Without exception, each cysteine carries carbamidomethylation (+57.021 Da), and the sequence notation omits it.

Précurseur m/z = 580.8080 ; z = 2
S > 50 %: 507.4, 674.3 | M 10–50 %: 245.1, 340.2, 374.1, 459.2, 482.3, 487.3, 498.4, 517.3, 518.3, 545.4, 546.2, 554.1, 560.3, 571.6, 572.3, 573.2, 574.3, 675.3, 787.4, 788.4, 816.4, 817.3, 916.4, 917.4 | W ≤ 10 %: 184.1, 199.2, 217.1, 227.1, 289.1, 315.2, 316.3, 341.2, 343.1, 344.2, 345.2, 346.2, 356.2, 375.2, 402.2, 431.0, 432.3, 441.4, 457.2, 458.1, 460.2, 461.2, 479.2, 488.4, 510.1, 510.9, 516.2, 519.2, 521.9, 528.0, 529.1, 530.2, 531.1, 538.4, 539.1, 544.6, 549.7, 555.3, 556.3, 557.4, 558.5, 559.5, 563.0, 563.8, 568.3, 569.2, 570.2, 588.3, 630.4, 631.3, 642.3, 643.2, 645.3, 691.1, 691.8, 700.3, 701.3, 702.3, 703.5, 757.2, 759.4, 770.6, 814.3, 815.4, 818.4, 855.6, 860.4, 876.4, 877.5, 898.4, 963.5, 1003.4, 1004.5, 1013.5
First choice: FPELTGNINR 0.99
Chemical formula: C51H81N15O16 | Error: +2.5 ppm | Bond coverage: 8 of 9
Annotation: a2 = 217.1, b2-H2O = 227.1, b2 = 245.1, y2 = 289.1, b3-H2O = 356.2, b3 = 374.1, b3 13C = 375.2, y3 = 402.2, a4 = 459.2, b4 = 487.3, b4 13C = 488.4, y9^2 = 507.4, y4 = 516.2, a5 = 560.3, b5-H2O = 570.2, precursor-H2O^2 = 571.6, y5 = 573.2, y5 13C = 574.3, b5 = 588.3, b6 = 645.3, y6 = 674.3, y6 13C = 675.3, b7 = 759.4, y7 = 787.4, y7 13C = 788.4, y8-H2O = 898.4, y8 = 916.4, y8 13C = 917.4, y9 = 1013.5

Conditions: Biological source: Eubacterium limosum. Sample details: strain: ATCC 8486; genome: CP019962.1; material: cells; treatment: gamma-butyrobetaine as growth substrate; dose: 50 mM; medium: defined anaerobic low salt medium. The peptides result from digestion with trypsin. The data come from Orbitrap Fusion. Fragment tolerance: 0.5 m/z.